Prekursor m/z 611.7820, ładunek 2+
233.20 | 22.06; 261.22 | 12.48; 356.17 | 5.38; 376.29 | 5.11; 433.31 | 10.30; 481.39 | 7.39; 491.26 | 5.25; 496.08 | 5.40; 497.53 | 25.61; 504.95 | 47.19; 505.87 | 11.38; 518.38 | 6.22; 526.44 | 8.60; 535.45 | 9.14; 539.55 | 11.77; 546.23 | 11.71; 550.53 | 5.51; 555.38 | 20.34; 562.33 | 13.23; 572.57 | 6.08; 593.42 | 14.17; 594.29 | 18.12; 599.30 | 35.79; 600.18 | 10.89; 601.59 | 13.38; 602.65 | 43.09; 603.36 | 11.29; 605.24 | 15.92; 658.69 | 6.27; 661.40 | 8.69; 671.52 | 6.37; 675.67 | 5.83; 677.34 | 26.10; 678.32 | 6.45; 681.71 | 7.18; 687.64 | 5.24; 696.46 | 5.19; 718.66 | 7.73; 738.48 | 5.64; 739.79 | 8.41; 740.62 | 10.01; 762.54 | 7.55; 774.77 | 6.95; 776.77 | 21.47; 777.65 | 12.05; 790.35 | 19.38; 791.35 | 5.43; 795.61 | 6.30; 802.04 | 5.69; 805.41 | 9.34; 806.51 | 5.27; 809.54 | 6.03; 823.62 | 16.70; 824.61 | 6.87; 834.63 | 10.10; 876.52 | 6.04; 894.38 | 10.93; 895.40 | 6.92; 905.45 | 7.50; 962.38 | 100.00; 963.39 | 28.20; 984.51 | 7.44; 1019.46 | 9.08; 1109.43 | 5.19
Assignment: LFGDLDADGDGK
Certainty: almost certain
Lower-ranked matches: none found
Modifications: none | Monoisotopic mass: 1221.5513 Da | Explained intensity: 44% | Bond coverage: 9 of 11 | Measured neutral mass: 1221.549 Da | Order taken from the database: G9-D10, G11-K12
Identified fragments: 376.29 -> y4; 491.26 -> y5 +D; 562.33 -> y6 +A; 677.34 -> y7 +D; 790.35 -> y8 +L; 905.45 -> y9 +D; 962.38 -> y10 +G; 1109.43 -> y11 +F; 555.38 -> y11++; 261.22 -> b2 +LF; 433.31 -> b4 +GD; 546.23 -> b5 +L; 661.40 -> b6 +D; 1019.46 -> b10; 233.20 -> a2; 518.38 -> a5; 876.52 -> a9; 602.65 -> precursor-H2O++; 678.32 -> y7 isotope; 791.35 -> y8 isotope; 963.39 -> y10 isotope

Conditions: The sample analysed here came from Magallana gigas. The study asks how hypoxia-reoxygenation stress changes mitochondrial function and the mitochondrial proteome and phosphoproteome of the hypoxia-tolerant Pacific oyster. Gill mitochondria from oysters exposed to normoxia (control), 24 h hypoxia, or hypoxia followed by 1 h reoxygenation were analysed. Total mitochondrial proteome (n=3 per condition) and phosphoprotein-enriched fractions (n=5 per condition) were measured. Sample details: material: gill mitochondria; extract: phosphoprotein-enriched mitochondrial proteins. For digestion, trypsin was used. Expect fragment mass errors of up to 0.5 m/z.